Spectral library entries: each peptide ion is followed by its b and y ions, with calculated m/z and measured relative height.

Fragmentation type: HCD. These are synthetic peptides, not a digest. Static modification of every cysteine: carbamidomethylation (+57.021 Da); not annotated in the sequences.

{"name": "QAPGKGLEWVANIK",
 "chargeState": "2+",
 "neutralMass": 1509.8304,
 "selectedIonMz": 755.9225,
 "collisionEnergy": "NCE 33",
 "mz": [147.11,200.10,260.20,374.24,445.28,484.25,544.35,579.34,607.85,656.37,682.87,691.89,730.42,859.47,972.55,1029.57,1066.57,1214.69,1311.74],
 "intensity": [0.30,0.14,0.17,0.12,0.17,0.05,0.05,0.08,0.08,1.00,0.10,0.11,0.19,0.13,0.08,0.30,0.06,0.08,0.36],
 "annotation": ["y_1","b_2","y_2","y_3","y_4","b_9++","y_5","y_10++","y_11++","y_12++","b_13++","y_13++","y_6","y_7","y_8","y_9","b_10","y_11","y_12"]}

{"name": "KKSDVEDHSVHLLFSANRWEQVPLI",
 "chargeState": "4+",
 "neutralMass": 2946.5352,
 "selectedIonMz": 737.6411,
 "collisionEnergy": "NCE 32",
 "mz": [129.10,132.10,245.19,257.20,342.24,441.31,459.26,496.93,513.75,631.81,687.37,688.35,688.69,744.89,793.73,802.39,818.43,830.44,836.42,861.94,869.44,897.46,1026.49,1125.55,1125.57,1190.10,1254.12,1303.66],
 "intensity": [0.37,0.36,0.22,0.10,0.85,0.04,0.07,0.05,0.03,0.35,0.03,0.42,0.06,0.33,0.38,0.10,0.13,0.06,1.00,0.04,0.28,0.06,0.04,0.06,0.06,0.14,0.13,0.05],
 "annotation": ["b_2++","y_1","y_2","b_2","y_3","y_4","b_4","b_13+++","b_9++","b_11++","b_6","b_12++","b_18+++","b_13++","b_20+++","b_7","b_14++","y_21+++","b_21+++","b_15++","b_22+++","b_16++","b_9","b_10","b_19++","b_20++","b_21++","b_22++"]}

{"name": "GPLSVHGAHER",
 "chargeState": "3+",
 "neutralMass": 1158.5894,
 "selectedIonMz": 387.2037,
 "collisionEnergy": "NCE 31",
 "mz": [155.08,175.12,268.17,285.14,296.17,353.67,403.21,441.22,446.72,503.26,512.26,551.79,569.28,706.34,805.41,892.44],
 "intensity": [0.36,0.17,0.03,0.05,0.02,1.00,0.20,0.09,0.70,0.88,0.09,0.04,0.61,0.28,0.03,0.03],
 "annotation": ["b_2","y_1","b_3","y_5++","b_6++","y_6++","y_7++","y_3","y_8++","y_9++","y_4","y_10++","y_5","y_6","y_7","y_8"]}

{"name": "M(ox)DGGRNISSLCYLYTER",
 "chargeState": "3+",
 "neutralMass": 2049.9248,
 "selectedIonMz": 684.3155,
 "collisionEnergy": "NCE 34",
 "mz": [175.12,263.07,304.16,320.09,324.13,341.18,380.67,405.21,424.19,467.71,502.73,524.25,568.27,647.26,681.36,760.34,844.42,847.37,866.43,894.94,934.40,952.45,1004.45,1047.49,1117.53,1204.57,1207.52,1291.60,1370.58],
 "intensity": [0.37,0.09,0.08,0.02,0.03,0.03,0.08,0.29,0.09,0.07,0.02,0.04,1.00,0.13,0.82,0.12,0.95,0.11,0.05,0.17,0.28,0.09,0.81,0.24,0.15,0.14,0.08,0.07,0.02],
 "annotation": ["y_1","b_2","y_2","b_3","b_6++","y_5++","b_7++","y_3","b_8++","b_9++","y_7++","b_10++","y_4","b_6","y_5","b_7","y_6","b_8","y_14++","y_15++","b_9","y_16++","y_7","b_10","y_8","y_9","b_11","y_10","b_12"]}

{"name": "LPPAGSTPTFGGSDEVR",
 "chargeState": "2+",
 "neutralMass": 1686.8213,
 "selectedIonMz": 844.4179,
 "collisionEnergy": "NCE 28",
 "mz": [175.12,211.14,274.19,308.20,379.23,403.23,436.26,518.26,523.29,532.75,605.29,624.34,662.31,719.33,739.35,787.88,866.40,967.45,969.50,1026.53,1064.50,1165.55,1252.58,1285.61,1309.60,1380.64,1414.65,1477.69,1574.74],
 "intensity": [0.01,0.14,0.03,0.02,0.03,0.03,0.02,0.01,0.02,0.01,0.01,0.05,0.01,0.03,0.17,1.00,0.01,0.01,0.01,0.01,0.19,0.03,0.03,0.01,0.06,0.02,0.01,0.27,0.01],
 "annotation": ["y_1","b_2","y_2","b_3","b_4","y_3","b_5","y_4","b_6","y_10++","y_5","b_7","y_6","y_7","y_15++","y_16++","y_8","y_9","b_10","b_11","y_10","y_11","y_12","b_14","y_13","y_14","b_15","y_15","y_16"]}

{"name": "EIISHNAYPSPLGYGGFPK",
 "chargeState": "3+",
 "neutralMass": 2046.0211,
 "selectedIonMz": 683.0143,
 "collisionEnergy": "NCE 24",
 "mz": [147.11,243.13,244.17,383.20,464.73,468.25,505.28,511.77,513.26,556.77,560.30,641.83,661.84,668.34,677.35,694.35,725.36,765.39,838.45,902.44,902.95,928.45,935.50,1022.53,1112.54,1119.58],
 "intensity": [0.08,0.10,0.19,0.07,0.10,1.00,0.09,0.05,0.06,0.05,0.56,0.08,0.04,0.12,0.37,0.07,0.54,0.46,0.20,0.03,0.10,0.77,0.79,0.18,0.19,0.47],
 "annotation": ["y_1","b_2","y_2","b_7++","b_8++","y_9++","y_5","y_10++","b_9++","b_10++","y_11++","y_12++","b_12++","y_6","y_13++","b_6","y_7","b_7","y_8","b_17++","y_17++","b_8","y_9","y_10","b_10","y_11"]}

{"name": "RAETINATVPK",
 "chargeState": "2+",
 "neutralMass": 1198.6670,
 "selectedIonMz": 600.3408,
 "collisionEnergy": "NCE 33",
 "mz": [147.11,244.17,343.19,343.23,378.70,429.23,458.24,571.32,685.36,756.40,857.45,956.52],
 "intensity": [0.15,1.00,0.02,0.04,0.06,0.04,0.02,0.05,0.05,0.07,0.17,0.49],
 "annotation": ["y_1","y_2","b_6++","y_3","b_7++","b_8++","b_4","b_5","b_6","b_7","b_8","b_9"]}

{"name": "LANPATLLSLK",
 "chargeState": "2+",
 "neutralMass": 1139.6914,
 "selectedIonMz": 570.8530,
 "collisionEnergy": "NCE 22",
 "mz": [147.11,185.13,260.20,299.17,347.23,396.22,421.77,460.31,467.26,478.79,514.31,568.31,573.40,674.44,681.39,745.48,794.48,842.53,956.58,994.59,1027.61],
 "intensity": [0.01,0.31,0.01,0.51,0.06,0.01,0.13,0.03,0.02,0.94,0.03,0.01,0.03,0.06,0.02,0.06,0.02,1.00,0.41,0.01,0.09],
 "annotation": ["y_1","b_2","y_2","b_3","y_3","b_4","y_8++","y_4","b_5","y_9++","y_10++","b_6","y_5","y_6","b_7","y_7","b_8","y_8","y_9","b_10","y_10"]}

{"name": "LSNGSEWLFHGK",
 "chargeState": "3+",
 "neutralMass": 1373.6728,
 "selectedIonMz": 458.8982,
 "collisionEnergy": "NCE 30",
 "mz": [147.11,201.12,204.13,301.18,341.19,394.22,488.26,530.76,587.79,588.26,601.35,631.30,787.42,916.47,1003.50,1060.52],
 "intensity": [0.46,0.50,0.56,0.04,0.79,0.08,1.00,0.33,0.22,0.06,0.77,0.45,0.75,0.38,0.17,0.43],
 "annotation": ["y_1","b_2","y_2","y_5++","y_3","y_6++","y_4","y_9++","y_10++","b_6","y_5","y_11++","y_6","y_7","y_8","y_9"]}

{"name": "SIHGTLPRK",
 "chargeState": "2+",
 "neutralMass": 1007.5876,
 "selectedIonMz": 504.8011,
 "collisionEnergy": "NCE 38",
 "mz": [147.11,201.12,338.18,395.20,400.27,404.74,513.35,609.34,614.40,671.42,808.48],
 "intensity": [0.06,0.03,0.13,0.02,0.12,0.61,0.06,0.01,0.18,1.00,0.28],
 "annotation": ["y_1","b_2","b_3","b_4","y_3","y_7++","y_4","b_6","y_5","y_6","y_7"]}

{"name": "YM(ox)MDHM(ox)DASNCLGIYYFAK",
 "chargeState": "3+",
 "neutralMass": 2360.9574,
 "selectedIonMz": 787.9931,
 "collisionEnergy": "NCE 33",
 "mz": [147.11,218.15,311.11,365.22,421.14,478.65,514.17,528.28,557.69,614.71,691.34,694.23,694.72,804.43,841.27,861.45,956.29,974.53,1027.33,1114.36,1134.57,1228.41],
 "intensity": [0.13,0.17,0.12,0.32,0.01,0.16,0.08,0.27,0.07,0.13,0.45,0.05,0.13,0.12,0.03,1.00,0.06,0.27,0.13,0.06,0.09,0.06],
 "annotation": ["y_1","y_2","b_2","y_3","b_6++","b_7++","b_8++","y_4","b_9++","b_10++","y_5","b_5","b_11++","y_6","b_6","y_7","b_7","y_8","b_8","b_9","y_9","b_10"]}

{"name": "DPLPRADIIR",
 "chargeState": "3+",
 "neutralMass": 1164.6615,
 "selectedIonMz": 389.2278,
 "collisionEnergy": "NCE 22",
 "mz": [175.12,201.15,213.09,258.66,288.20,290.17,325.68,326.17,372.23,401.29,420.76,477.30,516.31,525.82,587.35,650.36,765.39],
 "intensity": [0.01,0.01,0.09,0.01,0.01,0.01,0.01,0.04,0.01,0.02,1.00,0.34,0.01,0.05,0.01,0.01,0.01],
 "annotation": ["y_1","y_3++","b_2","y_4++","y_2","b_5++","b_6++","b_3","y_6++","y_3","y_7++","y_8++","y_4","y_9++","y_5","b_6","b_7"]}

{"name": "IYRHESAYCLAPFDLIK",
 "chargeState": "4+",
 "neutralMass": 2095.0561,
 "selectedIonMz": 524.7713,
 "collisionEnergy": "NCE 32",
 "mz": [147.11,187.14,217.13,260.20,277.15,350.18,366.72,373.28,393.70,402.24,429.22,433.26,488.31,510.75,570.31,590.76,635.38,647.31,682.82,699.36,699.36,732.43,786.39,803.47,857.43,1020.49,1180.52],
 "intensity": [0.06,0.01,0.04,0.04,0.01,0.01,0.23,0.04,0.04,0.01,0.17,0.01,0.05,0.45,0.02,1.00,0.08,0.17,0.02,0.02,0.02,0.85,0.01,0.05,0.07,0.10,0.02],
 "annotation": ["y_1","y_3++","b_3++","y_2","b_2","b_5++","y_6++","y_3","b_6++","y_7++","b_7++","b_3","y_4","b_8++","b_4","b_9++","y_5","b_10++","b_11++","b_5","y_12++","y_6","b_6","y_7","b_7","b_8","b_9"]}